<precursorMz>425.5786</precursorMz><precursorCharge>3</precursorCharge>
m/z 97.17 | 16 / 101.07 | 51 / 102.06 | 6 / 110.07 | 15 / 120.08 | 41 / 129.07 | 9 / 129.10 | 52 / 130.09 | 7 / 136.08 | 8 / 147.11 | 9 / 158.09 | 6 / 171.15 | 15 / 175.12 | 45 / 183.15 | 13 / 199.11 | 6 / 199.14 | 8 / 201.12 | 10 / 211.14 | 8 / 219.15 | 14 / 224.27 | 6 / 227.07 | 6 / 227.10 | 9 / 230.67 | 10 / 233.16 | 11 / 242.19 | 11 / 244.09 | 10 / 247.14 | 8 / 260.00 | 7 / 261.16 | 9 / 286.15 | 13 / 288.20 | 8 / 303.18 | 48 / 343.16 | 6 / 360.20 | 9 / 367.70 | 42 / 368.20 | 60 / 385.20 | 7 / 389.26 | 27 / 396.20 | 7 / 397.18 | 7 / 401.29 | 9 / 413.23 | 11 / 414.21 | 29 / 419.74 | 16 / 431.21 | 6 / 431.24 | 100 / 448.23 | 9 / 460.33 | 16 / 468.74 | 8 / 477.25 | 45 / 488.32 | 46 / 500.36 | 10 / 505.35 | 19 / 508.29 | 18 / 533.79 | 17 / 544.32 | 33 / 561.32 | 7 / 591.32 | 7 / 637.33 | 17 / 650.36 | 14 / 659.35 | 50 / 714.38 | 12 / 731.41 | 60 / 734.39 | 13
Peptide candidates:
* KLFVQDLQQR, very strong
Modified residues: none | Theoretical neutral mass: 1273.7143 Da | Share of listed intensity explained: 54% | Bond coverage: 8 of 9 | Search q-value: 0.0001 | Protein: Kinesin heavy chain (Khc, P17210) | Protein positions: 822-831 | Organism: Drosophila melanogaster | Observed mass: 1273.714 Da | Residues the ladder does not order: K1-L2
Interpreted peaks: y3 431.24, b6 731.41, immonium Q 101.07, y5 659.35, y2 303.18, b4 488.32, y1 175.12, immonium F 120.08, y4 544.32, y3-NH3 414.21, b3 389.26, a4 460.33, internal FV-CO 219.15, y2-NH3 286.15, b6-NH3 714.38, y3-H2O 413.23, b2 242.19, internal LF-CO 233.16, internal QD 244.09, internal LF 261.16, internal FV 247.14, y6-H2O^2 385.20, internal VQD 343.16, y1-NH3 158.09

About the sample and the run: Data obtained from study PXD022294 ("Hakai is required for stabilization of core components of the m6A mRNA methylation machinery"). Species of origin: Drosophila melanogaster. Experimental condition: strain: S2R+; material: cells; genotype: control knockdown (lacZ dsRNA). The digestion used trypsin. Instrument and fragmentation method: Q Exactive Plus, HCD.